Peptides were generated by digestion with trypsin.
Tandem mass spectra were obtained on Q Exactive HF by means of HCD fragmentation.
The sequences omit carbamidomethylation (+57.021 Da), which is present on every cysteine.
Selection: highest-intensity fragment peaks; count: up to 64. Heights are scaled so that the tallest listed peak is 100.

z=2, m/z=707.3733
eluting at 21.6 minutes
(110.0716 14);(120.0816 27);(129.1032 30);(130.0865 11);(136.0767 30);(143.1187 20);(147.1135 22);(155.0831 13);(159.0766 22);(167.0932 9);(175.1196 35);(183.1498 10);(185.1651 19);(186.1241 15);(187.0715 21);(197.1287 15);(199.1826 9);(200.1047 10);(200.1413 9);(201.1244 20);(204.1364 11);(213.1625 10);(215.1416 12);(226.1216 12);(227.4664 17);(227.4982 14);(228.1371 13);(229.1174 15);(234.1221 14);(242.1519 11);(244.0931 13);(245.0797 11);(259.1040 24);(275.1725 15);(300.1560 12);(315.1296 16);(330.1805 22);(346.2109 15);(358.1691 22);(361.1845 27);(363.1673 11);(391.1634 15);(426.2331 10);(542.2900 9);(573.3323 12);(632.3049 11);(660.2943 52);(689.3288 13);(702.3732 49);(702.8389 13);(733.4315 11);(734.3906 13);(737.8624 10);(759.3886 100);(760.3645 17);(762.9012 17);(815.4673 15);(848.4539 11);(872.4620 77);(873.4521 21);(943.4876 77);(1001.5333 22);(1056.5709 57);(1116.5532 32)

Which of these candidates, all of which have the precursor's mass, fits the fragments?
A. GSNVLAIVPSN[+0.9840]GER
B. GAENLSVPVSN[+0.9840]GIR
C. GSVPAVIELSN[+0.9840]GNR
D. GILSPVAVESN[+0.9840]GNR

(A)
b and y ions matched in the spectrum: 8 for A, 1 for B, 1 for C and 1 for D.

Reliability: strong
Interpreted peaks:
943.4876 y9+
1056.5709 y10+
660.2943 y6+
175.1196 y1+
361.1845 y3+
259.1040 b3+
358.1691 b4+
330.1805 a4+
542.2900 b6+